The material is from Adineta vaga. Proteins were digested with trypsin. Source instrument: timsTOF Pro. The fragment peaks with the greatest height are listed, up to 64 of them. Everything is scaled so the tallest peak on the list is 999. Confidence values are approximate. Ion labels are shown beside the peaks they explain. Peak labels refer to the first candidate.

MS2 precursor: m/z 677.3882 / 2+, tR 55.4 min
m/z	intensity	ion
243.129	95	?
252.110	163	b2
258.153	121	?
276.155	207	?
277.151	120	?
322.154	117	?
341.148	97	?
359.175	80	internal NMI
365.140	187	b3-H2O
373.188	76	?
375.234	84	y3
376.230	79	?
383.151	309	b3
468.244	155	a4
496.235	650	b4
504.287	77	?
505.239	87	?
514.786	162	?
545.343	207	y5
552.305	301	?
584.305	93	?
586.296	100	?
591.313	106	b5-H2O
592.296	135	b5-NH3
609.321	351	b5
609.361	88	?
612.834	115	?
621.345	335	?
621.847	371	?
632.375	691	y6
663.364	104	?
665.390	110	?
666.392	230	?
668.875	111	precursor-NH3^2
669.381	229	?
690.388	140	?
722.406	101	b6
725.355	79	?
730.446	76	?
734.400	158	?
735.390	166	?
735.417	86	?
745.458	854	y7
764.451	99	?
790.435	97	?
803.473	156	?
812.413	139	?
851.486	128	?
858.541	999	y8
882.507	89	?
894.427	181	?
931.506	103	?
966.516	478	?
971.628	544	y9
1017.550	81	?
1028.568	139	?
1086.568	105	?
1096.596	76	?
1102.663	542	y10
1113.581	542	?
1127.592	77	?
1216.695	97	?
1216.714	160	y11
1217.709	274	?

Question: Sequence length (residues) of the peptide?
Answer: 12 amino acid residues.

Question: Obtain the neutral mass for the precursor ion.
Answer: 1352.762 Da, found by subtracting 1.00728 from the m/z and multiplying the difference by 2.

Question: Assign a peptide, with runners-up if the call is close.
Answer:
#1 HNMIILSGLVTR [0.99]
Another precursor seems to contribute: IKFDSVIYIEK (2+), giving 276.155 y2, 504.287 b4, 552.305 y4, 665.390 y5, 690.388 b6, 803.473 b7, 851.486 y7, 966.516 y8, 1113.581 y9